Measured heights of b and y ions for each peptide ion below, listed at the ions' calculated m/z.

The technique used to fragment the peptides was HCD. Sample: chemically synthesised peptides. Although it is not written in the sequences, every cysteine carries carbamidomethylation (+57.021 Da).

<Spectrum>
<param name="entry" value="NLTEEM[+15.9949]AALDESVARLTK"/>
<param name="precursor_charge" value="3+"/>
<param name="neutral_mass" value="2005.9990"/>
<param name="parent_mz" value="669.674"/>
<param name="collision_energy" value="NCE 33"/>
<ms2>
  <peak mz="147.113" rel_int="20" ion="y1"/>
  <peak mz="228.134" rel_int="63" ion="b2"/>
  <peak mz="248.160" rel_int="12" ion="y2"/>
  <peak mz="329.182" rel_int="18" ion="b3"/>
  <peak mz="361.245" rel_int="11" ion="y3"/>
  <peak mz="387.745" rel_int="3" ion="y7²⁺"/>
  <peak mz="452.267" rel_int="5" ion="y8²⁺"/>
  <peak mz="509.780" rel_int="13" ion="y9²⁺"/>
  <peak mz="517.346" rel_int="13" ion="y4"/>
  <peak mz="566.322" rel_int="10" ion="y10²⁺"/>
  <peak mz="588.383" rel_int="25" ion="y5"/>
  <peak mz="601.841" rel_int="19" ion="y11²⁺"/>
  <peak mz="637.359" rel_int="26" ion="y12²⁺"/>
  <peak mz="687.451" rel_int="16" ion="y6"/>
  <peak mz="710.877" rel_int="25" ion="y13²⁺"/>
  <peak mz="774.483" rel_int="42" ion="y7"/>
  <peak mz="775.398" rel_int="27" ion="y14²⁺"/>
  <peak mz="839.919" rel_int="34" ion="y15²⁺"/>
  <peak mz="890.443" rel_int="100" ion="y16²⁺"/>
  <peak mz="903.526" rel_int="47" ion="y8"/>
  <peak mz="1018.553" rel_int="81" ion="y9"/>
  <peak mz="1131.637" rel_int="55" ion="y10"/>
  <peak mz="1202.674" rel_int="37" ion="y11"/>
  <peak mz="1273.711" rel_int="24" ion="y12"/>
</ms2>
</Spectrum>

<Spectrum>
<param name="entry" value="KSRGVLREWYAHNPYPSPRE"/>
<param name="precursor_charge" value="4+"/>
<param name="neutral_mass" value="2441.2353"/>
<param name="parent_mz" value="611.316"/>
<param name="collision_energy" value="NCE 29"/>
<ms2>
  <peak mz="148.060" rel_int="2" ion="y1"/>
  <peak mz="293.153" rel_int="5" ion="y5²⁺"/>
  <peak mz="374.685" rel_int="1" ion="y6²⁺"/>
  <peak mz="399.259" rel_int="1" ion="b7²⁺"/>
  <peak mz="401.214" rel_int="2" ion="y3"/>
  <peak mz="423.211" rel_int="6" ion="y7²⁺"/>
  <peak mz="425.903" rel_int="1" ion="b10³⁺"/>
  <peak mz="429.257" rel_int="1" ion="b4"/>
  <peak mz="449.582" rel_int="1" ion="b11³⁺"/>
  <peak mz="463.780" rel_int="1" ion="b8²⁺"/>
  <peak mz="480.233" rel_int="2" ion="y8²⁺"/>
  <peak mz="488.246" rel_int="3" ion="y4"/>
  <peak mz="495.269" rel_int="19" ion="b12³⁺"/>
  <peak mz="533.283" rel_int="80" ion="b13³⁺"/>
  <peak mz="548.762" rel_int="1" ion="y9²⁺"/>
  <peak mz="565.634" rel_int="22" ion="b14³⁺"/>
  <peak mz="584.281" rel_int="1" ion="y10²⁺"/>
  <peak mz="585.299" rel_int="100" ion="y5"/>
  <peak mz="619.988" rel_int="9" ion="b15³⁺"/>
  <peak mz="638.352" rel_int="2" ion="b10²⁺"/>
  <peak mz="673.870" rel_int="23" ion="b11²⁺"/>
  <peak mz="742.399" rel_int="28" ion="b12²⁺"/>
  <peak mz="748.362" rel_int="5" ion="y6"/>
  <peak mz="799.421" rel_int="34" ion="b13²⁺"/>
  <peak mz="845.415" rel_int="23" ion="y7"/>
  <peak mz="929.479" rel_int="2" ion="b15²⁺"/>
  <peak mz="959.458" rel_int="2" ion="y8"/>
</ms2>
</Spectrum>

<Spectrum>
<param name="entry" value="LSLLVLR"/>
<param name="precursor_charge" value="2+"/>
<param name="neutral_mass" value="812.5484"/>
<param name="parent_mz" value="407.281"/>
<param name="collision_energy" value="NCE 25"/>
<ms2>
  <peak mz="175.119" rel_int="8" ion="y1"/>
  <peak mz="201.123" rel_int="39" ion="b2"/>
  <peak mz="250.681" rel_int="1" ion="y4²⁺"/>
  <peak mz="288.203" rel_int="12" ion="y2"/>
  <peak mz="307.223" rel_int="8" ion="y5²⁺"/>
  <peak mz="314.207" rel_int="9" ion="b3"/>
  <peak mz="350.739" rel_int="1" ion="y6²⁺"/>
  <peak mz="387.271" rel_int="57" ion="y3"/>
  <peak mz="427.292" rel_int="2" ion="b4"/>
  <peak mz="500.355" rel_int="81" ion="y4"/>
  <peak mz="526.360" rel_int="1" ion="b5"/>
  <peak mz="613.440" rel_int="100" ion="y5"/>
  <peak mz="700.472" rel_int="88" ion="y6"/>
</ms2>
</Spectrum>

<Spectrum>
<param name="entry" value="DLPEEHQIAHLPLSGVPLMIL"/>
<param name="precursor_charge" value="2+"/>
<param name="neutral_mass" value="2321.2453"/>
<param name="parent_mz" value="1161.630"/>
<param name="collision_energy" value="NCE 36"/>
<ms2>
  <peak mz="132.102" rel_int="1" ion="y1"/>
  <peak mz="229.118" rel_int="5" ion="b2"/>
  <peak mz="245.186" rel_int="17" ion="y2"/>
  <peak mz="326.171" rel_int="4" ion="b3"/>
  <peak mz="376.226" rel_int="16" ion="y3"/>
  <peak mz="489.311" rel_int="2" ion="y4"/>
  <peak mz="584.256" rel_int="5" ion="b5"/>
  <peak mz="585.781" rel_int="28" ion="b10²⁺"/>
  <peak mz="586.363" rel_int="100" ion="y5"/>
  <peak mz="642.323" rel_int="44" ion="b11²⁺"/>
  <peak mz="685.432" rel_int="2" ion="y6"/>
  <peak mz="690.849" rel_int="12" ion="b12²⁺"/>
  <peak mz="721.315" rel_int="15" ion="b6"/>
  <peak mz="747.391" rel_int="22" ion="b13²⁺"/>
  <peak mz="790.907" rel_int="8" ion="b14²⁺"/>
  <peak mz="819.418" rel_int="61" ion="b15²⁺"/>
  <peak mz="849.374" rel_int="32" ion="b7"/>
  <peak mz="868.952" rel_int="93" ion="b16²⁺"/>
  <peak mz="917.478" rel_int="22" ion="b17²⁺"/>
  <peak mz="962.458" rel_int="29" ion="b8"/>
  <peak mz="974.020" rel_int="24" ion="b18²⁺"/>
  <peak mz="1033.495" rel_int="29" ion="b9"/>
  <peak mz="1096.083" rel_int="3" ion="b20²⁺"/>
  <peak mz="1170.554" rel_int="39" ion="b10"/>
  <peak mz="1283.638" rel_int="49" ion="b11"/>
  <peak mz="1289.765" rel_int="2" ion="y12"/>
  <peak mz="1493.775" rel_int="2" ion="b13"/>
</ms2>
</Spectrum>

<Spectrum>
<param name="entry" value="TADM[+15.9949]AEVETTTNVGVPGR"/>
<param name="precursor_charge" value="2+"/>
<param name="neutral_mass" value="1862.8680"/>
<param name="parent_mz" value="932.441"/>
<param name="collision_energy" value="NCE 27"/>
<ms2>
  <peak mz="175.119" rel_int="3" ion="y1"/>
  <peak mz="232.140" rel_int="2" ion="y2"/>
  <peak mz="288.119" rel_int="5" ion="b3"/>
  <peak mz="329.193" rel_int="100" ion="y3"/>
  <peak mz="428.262" rel_int="5" ion="y4"/>
  <peak mz="435.154" rel_int="7" ion="b4"/>
  <peak mz="485.283" rel_int="25" ion="y5"/>
  <peak mz="506.192" rel_int="7" ion="b5"/>
  <peak mz="584.352" rel_int="6" ion="y6"/>
  <peak mz="635.234" rel_int="11" ion="b6"/>
  <peak mz="698.394" rel_int="6" ion="y7"/>
  <peak mz="734.303" rel_int="11" ion="b7"/>
  <peak mz="799.442" rel_int="9" ion="y8"/>
  <peak mz="863.345" rel_int="6" ion="b8"/>
  <peak mz="964.393" rel_int="4" ion="b9"/>
  <peak mz="1001.537" rel_int="22" ion="y10"/>
  <peak mz="1065.440" rel_int="1" ion="b10"/>
  <peak mz="1130.580" rel_int="38" ion="y11"/>
  <peak mz="1166.488" rel_int="1" ion="b11"/>
  <peak mz="1229.648" rel_int="27" ion="y12"/>
  <peak mz="1280.531" rel_int="1" ion="b12"/>
  <peak mz="1358.691" rel_int="14" ion="y13"/>
  <peak mz="1379.599" rel_int="8" ion="b13"/>
  <peak mz="1429.728" rel_int="9" ion="y14"/>
  <peak mz="1436.621" rel_int="3" ion="b14"/>
  <peak mz="1535.689" rel_int="6" ion="b15"/>
</ms2>
</Spectrum>

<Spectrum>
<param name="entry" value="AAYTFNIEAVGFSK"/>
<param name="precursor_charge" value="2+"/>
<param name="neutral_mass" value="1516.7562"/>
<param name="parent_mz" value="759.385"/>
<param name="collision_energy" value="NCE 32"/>
<ms2>
  <peak mz="143.081" rel_int="19" ion="b2"/>
  <peak mz="147.113" rel_int="10" ion="y1"/>
  <peak mz="234.145" rel_int="41" ion="y2"/>
  <peak mz="306.145" rel_int="28" ion="b3"/>
  <peak mz="381.213" rel_int="21" ion="y3"/>
  <peak mz="407.193" rel_int="23" ion="b4"/>
  <peak mz="425.737" rel_int="1" ion="y8²⁺"/>
  <peak mz="438.235" rel_int="100" ion="y4"/>
  <peak mz="482.759" rel_int="1" ion="y9²⁺"/>
  <peak mz="537.303" rel_int="44" ion="y5"/>
  <peak mz="554.261" rel_int="3" ion="b5"/>
  <peak mz="556.293" rel_int="2" ion="y10²⁺"/>
  <peak mz="608.340" rel_int="48" ion="y6"/>
  <peak mz="668.304" rel_int="3" ion="b6"/>
  <peak mz="688.348" rel_int="1" ion="y12²⁺"/>
  <peak mz="737.383" rel_int="68" ion="y7"/>
  <peak mz="781.388" rel_int="3" ion="b7"/>
  <peak mz="850.467" rel_int="31" ion="y8"/>
  <peak mz="910.430" rel_int="1" ion="b8"/>
  <peak mz="964.510" rel_int="53" ion="y9"/>
  <peak mz="981.468" rel_int="1" ion="b9"/>
  <peak mz="1111.578" rel_int="44" ion="y10"/>
  <peak mz="1212.626" rel_int="31" ion="y11"/>
  <peak mz="1375.689" rel_int="6" ion="y12"/>
</ms2>
</Spectrum>

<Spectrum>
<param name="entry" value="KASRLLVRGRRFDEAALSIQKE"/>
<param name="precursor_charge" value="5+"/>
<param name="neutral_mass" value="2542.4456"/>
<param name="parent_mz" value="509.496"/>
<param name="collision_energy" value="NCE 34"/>
<ms2>
  <peak mz="148.060" rel_int="12" ion="y1"/>
  <peak mz="200.139" rel_int="1" ion="b2"/>
  <peak mz="259.153" rel_int="3" ion="y4²⁺"/>
  <peak mz="276.155" rel_int="33" ion="y2"/>
  <peak mz="302.669" rel_int="2" ion="y5²⁺"/>
  <peak mz="359.211" rel_int="1" ion="y6²⁺"/>
  <peak mz="404.214" rel_int="19" ion="y3"/>
  <peak mz="431.949" rel_int="2" ion="b11³⁺"/>
  <peak mz="462.809" rel_int="1" ion="b8²⁺"/>
  <peak mz="480.972" rel_int="2" ion="b12³⁺"/>
  <peak mz="517.298" rel_int="11" ion="y4"/>
  <peak mz="519.315" rel_int="25" ion="b13³⁺"/>
  <peak mz="562.329" rel_int="10" ion="b14³⁺"/>
  <peak mz="586.008" rel_int="29" ion="b15³⁺"/>
  <peak mz="604.330" rel_int="70" ion="y5"/>
  <peak mz="609.687" rel_int="100" ion="b16³⁺"/>
  <peak mz="647.382" rel_int="25" ion="b17³⁺"/>
  <peak mz="676.392" rel_int="14" ion="b18³⁺"/>
  <peak mz="714.087" rel_int="5" ion="b19³⁺"/>
  <peak mz="717.414" rel_int="3" ion="y6"/>
  <peak mz="988.531" rel_int="1" ion="y9"/>
</ms2>
</Spectrum>

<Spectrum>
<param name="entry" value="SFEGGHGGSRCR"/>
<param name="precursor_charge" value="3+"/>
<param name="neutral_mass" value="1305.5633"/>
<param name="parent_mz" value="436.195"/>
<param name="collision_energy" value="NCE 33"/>
<ms2>
  <peak mz="175.119" rel_int="6" ion="y1"/>
  <peak mz="235.108" rel_int="12" ion="b2"/>
  <peak mz="318.156" rel_int="1" ion="y5²⁺"/>
  <peak mz="335.150" rel_int="6" ion="y2"/>
  <peak mz="346.666" rel_int="6" ion="y6²⁺"/>
  <peak mz="364.150" rel_int="1" ion="b3"/>
  <peak mz="415.196" rel_int="6" ion="y7²⁺"/>
  <peak mz="443.707" rel_int="8" ion="y8²⁺"/>
  <peak mz="472.217" rel_int="71" ion="y9²⁺"/>
  <peak mz="536.739" rel_int="100" ion="y10²⁺"/>
  <peak mz="578.283" rel_int="1" ion="y4"/>
  <peak mz="610.273" rel_int="7" ion="y11²⁺"/>
  <peak mz="615.252" rel_int="1" ion="b6"/>
  <peak mz="635.304" rel_int="1" ion="y5"/>
  <peak mz="692.326" rel_int="3" ion="y6"/>
</ms2>
</Spectrum>

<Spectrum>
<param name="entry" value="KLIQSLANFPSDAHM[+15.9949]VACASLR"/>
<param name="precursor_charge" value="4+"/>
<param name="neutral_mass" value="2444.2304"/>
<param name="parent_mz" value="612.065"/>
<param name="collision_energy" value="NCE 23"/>
<ms2>
  <peak mz="175.119" rel_int="1" ion="y1"/>
  <peak mz="242.186" rel_int="1" ion="b2"/>
  <peak mz="342.226" rel_int="1" ion="b6²⁺"/>
  <peak mz="355.270" rel_int="2" ion="b3"/>
  <peak mz="375.235" rel_int="1" ion="y3"/>
  <peak mz="377.745" rel_int="2" ion="b7²⁺"/>
  <peak mz="434.766" rel_int="4" ion="b8²⁺"/>
  <peak mz="446.272" rel_int="1" ion="y4"/>
  <peak mz="477.555" rel_int="23" ion="y13³⁺"/>
  <peak mz="483.329" rel_int="1" ion="b4"/>
  <peak mz="508.300" rel_int="11" ion="b9²⁺"/>
  <peak mz="526.578" rel_int="5" ion="y14³⁺"/>
  <peak mz="530.755" rel_int="1" ion="y9²⁺"/>
  <peak mz="564.592" rel_int="1" ion="y15³⁺"/>
  <peak mz="566.273" rel_int="2" ion="y10²⁺"/>
  <peak mz="570.361" rel_int="4" ion="b5"/>
  <peak mz="590.307" rel_int="2" ion="b16³⁺"/>
  <peak mz="600.343" rel_int="3" ion="b11²⁺"/>
  <peak mz="606.303" rel_int="11" ion="y5"/>
  <peak mz="623.787" rel_int="2" ion="y11²⁺"/>
  <peak mz="625.966" rel_int="1" ion="y17³⁺"/>
  <peak mz="667.303" rel_int="12" ion="y12²⁺"/>
  <peak mz="677.340" rel_int="1" ion="y6"/>
  <peak mz="683.445" rel_int="7" ion="b6"/>
  <peak mz="715.829" rel_int="100" ion="y13²⁺"/>
  <peak mz="754.482" rel_int="7" ion="b7"/>
  <peak mz="776.408" rel_int="2" ion="y7"/>
  <peak mz="789.364" rel_int="8" ion="y14²⁺"/>
  <peak mz="846.385" rel_int="6" ion="y15²⁺"/>
  <peak mz="868.525" rel_int="25" ion="b8"/>
  <peak mz="881.904" rel_int="3" ion="y16²⁺"/>
  <peak mz="923.444" rel_int="1" ion="y8"/>
  <peak mz="938.446" rel_int="1" ion="y17²⁺"/>
  <peak mz="1015.594" rel_int="7" ion="b9"/>
</ms2>
</Spectrum>

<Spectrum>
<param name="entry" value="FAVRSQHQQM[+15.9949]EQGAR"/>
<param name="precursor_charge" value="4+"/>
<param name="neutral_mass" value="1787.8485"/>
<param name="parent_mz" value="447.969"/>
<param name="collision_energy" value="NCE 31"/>
<ms2>
  <peak mz="152.092" rel_int="2" ion="y3²⁺"/>
  <peak mz="175.119" rel_int="34" ion="y1"/>
  <peak mz="219.113" rel_int="14" ion="b2"/>
  <peak mz="246.156" rel_int="12" ion="y2"/>
  <peak mz="303.178" rel_int="100" ion="y3"/>
  <peak mz="345.190" rel_int="7" ion="b6²⁺"/>
  <peak mz="361.521" rel_int="20" ion="b9³⁺"/>
  <peak mz="410.533" rel_int="7" ion="b10³⁺"/>
  <peak mz="413.720" rel_int="8" ion="b7²⁺"/>
  <peak mz="431.236" rel_int="41" ion="y4"/>
  <peak mz="477.749" rel_int="35" ion="b8²⁺"/>
  <peak mz="524.255" rel_int="15" ion="y13³⁺"/>
  <peak mz="541.778" rel_int="67" ion="b9²⁺"/>
  <peak mz="547.934" rel_int="35" ion="y14³⁺"/>
  <peak mz="560.279" rel_int="21" ion="y5"/>
  <peak mz="614.778" rel_int="9" ion="y10²⁺"/>
  <peak mz="615.296" rel_int="30" ion="b10²⁺"/>
  <peak mz="679.817" rel_int="16" ion="b11²⁺"/>
  <peak mz="689.373" rel_int="27" ion="b6"/>
  <peak mz="707.314" rel_int="5" ion="y6"/>
  <peak mz="826.432" rel_int="12" ion="b7"/>
  <peak mz="835.373" rel_int="2" ion="y7"/>
  <peak mz="954.490" rel_int="4" ion="b8"/>
</ms2>
</Spectrum>

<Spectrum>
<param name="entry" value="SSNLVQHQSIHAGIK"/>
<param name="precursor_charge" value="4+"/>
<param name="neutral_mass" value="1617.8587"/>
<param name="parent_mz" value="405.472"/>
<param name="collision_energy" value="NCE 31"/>
<ms2>
  <peak mz="147.113" rel_int="48" ion="y1"/>
  <peak mz="175.071" rel_int="45" ion="b2"/>
  <peak mz="260.197" rel_int="7" ion="y2"/>
  <peak mz="263.161" rel_int="18" ion="y5²⁺"/>
  <peak mz="289.114" rel_int="8" ion="b3"/>
  <peak mz="317.218" rel_int="28" ion="y3"/>
  <peak mz="330.854" rel_int="3" ion="y9³⁺"/>
  <peak mz="363.219" rel_int="3" ion="y7²⁺"/>
  <peak mz="373.540" rel_int="2" ion="y10³⁺"/>
  <peak mz="388.255" rel_int="57" ion="y4"/>
  <peak mz="402.198" rel_int="6" ion="b4"/>
  <peak mz="406.563" rel_int="9" ion="y11³⁺"/>
  <peak mz="427.248" rel_int="5" ion="y8²⁺"/>
  <peak mz="444.258" rel_int="7" ion="y12³⁺"/>
  <peak mz="495.778" rel_int="100" ion="y9²⁺"/>
  <peak mz="501.267" rel_int="2" ion="b5"/>
  <peak mz="525.314" rel_int="49" ion="y5"/>
  <peak mz="559.807" rel_int="16" ion="y10²⁺"/>
  <peak mz="609.341" rel_int="49" ion="y11²⁺"/>
  <peak mz="638.398" rel_int="13" ion="y6"/>
  <peak mz="665.883" rel_int="24" ion="y12²⁺"/>
  <peak mz="725.430" rel_int="49" ion="y7"/>
  <peak mz="853.489" rel_int="45" ion="y8"/>
  <peak mz="894.443" rel_int="2" ion="b8"/>
  <peak mz="990.548" rel_int="28" ion="y9"/>
</ms2>
</Spectrum>